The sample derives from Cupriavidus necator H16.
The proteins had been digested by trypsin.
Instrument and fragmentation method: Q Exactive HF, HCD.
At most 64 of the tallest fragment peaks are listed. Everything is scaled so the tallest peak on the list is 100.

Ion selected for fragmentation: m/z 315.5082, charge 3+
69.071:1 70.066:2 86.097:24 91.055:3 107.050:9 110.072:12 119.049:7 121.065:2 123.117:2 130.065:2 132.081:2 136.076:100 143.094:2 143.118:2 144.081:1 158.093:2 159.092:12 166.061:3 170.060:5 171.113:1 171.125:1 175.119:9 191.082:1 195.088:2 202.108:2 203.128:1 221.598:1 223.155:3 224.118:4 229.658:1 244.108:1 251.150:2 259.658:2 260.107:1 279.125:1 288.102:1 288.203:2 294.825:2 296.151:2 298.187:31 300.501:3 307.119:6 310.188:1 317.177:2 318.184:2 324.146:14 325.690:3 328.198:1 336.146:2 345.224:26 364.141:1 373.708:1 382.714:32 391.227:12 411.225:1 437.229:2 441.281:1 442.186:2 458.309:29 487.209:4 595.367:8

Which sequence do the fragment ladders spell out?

Precursor record: m/z 315.5082 | charge 3+ | neutral mass 943.503 Da.

y ions, from the C-terminus, starting at water plus a proton (19.018):
y1 175.119: +156.101 = R
y2 288.203: +113.084 = L/I
y3 345.224: +57.021 = G
y4 458.309: +113.085 = L/I
y5 595.367: +137.058 = H
Last y ion to whole peptide (MH+): 349.14 = tentatively W + Y, order unknown

Partial sequence: (349.14 Da)HLGLR. Any L could be I.

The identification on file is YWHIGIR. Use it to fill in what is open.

349.14: YW, 349.143 by calculation
Total: 943.503 Da calculated, 943.503 Da from the precursor.

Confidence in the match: 99%
Peaks accounted for: 175.119 = y1, 288.203 = y2, 345.224 = y3, 458.309 = y4, 229.658 = y4 2+, 595.367 = y5, 298.187 = y5 2+, 391.227 = y6 2+, 487.209 = b3, 244.108 = b3 2+, 158.093 = y1-NH3, 328.198 = y3-NH3, 441.281 = y4-NH3, 382.714 = y6-NH3 2+, 143.118 = internal IG-CO, 171.113 = internal IG, 223.155 = internal HI-CO, 251.150 = internal HI, 296.151 = internal WH-CO, 324.146 = internal WH, 437.229 = internal WHI, 86.097 = L/I immonium, 110.072 = H immonium, 136.076 = Y immonium, 159.092 = W immonium